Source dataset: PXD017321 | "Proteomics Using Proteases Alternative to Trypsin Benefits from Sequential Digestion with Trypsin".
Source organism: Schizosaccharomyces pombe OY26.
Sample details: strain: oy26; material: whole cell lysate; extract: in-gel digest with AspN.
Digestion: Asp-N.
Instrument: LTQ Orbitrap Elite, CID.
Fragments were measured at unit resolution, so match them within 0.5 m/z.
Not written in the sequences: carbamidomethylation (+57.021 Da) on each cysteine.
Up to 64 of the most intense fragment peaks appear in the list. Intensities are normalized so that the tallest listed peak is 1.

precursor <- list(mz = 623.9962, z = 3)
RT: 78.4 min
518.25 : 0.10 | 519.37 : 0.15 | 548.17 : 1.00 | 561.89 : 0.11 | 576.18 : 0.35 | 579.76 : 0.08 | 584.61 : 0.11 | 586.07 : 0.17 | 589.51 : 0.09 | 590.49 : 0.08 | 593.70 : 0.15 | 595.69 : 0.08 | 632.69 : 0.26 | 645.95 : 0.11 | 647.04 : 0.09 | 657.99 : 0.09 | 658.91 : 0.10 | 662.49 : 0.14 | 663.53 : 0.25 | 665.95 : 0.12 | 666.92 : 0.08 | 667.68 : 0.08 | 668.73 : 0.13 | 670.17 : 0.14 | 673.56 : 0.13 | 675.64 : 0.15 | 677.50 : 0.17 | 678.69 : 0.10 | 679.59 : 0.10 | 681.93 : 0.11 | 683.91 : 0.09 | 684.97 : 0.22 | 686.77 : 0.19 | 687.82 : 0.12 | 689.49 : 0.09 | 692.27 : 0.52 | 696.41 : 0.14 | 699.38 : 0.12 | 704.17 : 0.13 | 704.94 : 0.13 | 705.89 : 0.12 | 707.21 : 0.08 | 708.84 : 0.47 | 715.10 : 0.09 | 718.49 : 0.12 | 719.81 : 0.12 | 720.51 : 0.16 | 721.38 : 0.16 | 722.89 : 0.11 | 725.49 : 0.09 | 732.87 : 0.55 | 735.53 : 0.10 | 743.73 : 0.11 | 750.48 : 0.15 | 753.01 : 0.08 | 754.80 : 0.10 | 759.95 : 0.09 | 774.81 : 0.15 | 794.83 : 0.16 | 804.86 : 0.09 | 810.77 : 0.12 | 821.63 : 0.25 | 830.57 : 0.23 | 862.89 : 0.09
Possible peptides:
* DIPEGGAKGVILLGKDCQ - highly likely
PTMs: only the fixed ones
Calculated mass: 1868.9666 Da
Precursor mass error: +0.1 ppm
Intensity explained: 21%
Cleavages seen: 3 of 17
Source protein: Probable NAD-specific glutamate dehydrogenase (gdh2, Q9USN5)
Location: 647-664
Order not shown by the fragments: D1-I2, P3-E4, G5-L12, L13-Q18
Assigned peaks: 548.17 = y16^3, 576.18 = b12^2, 579.76 = y17-H2O^3, 708.84 = y14^2, 821.63 = y16^2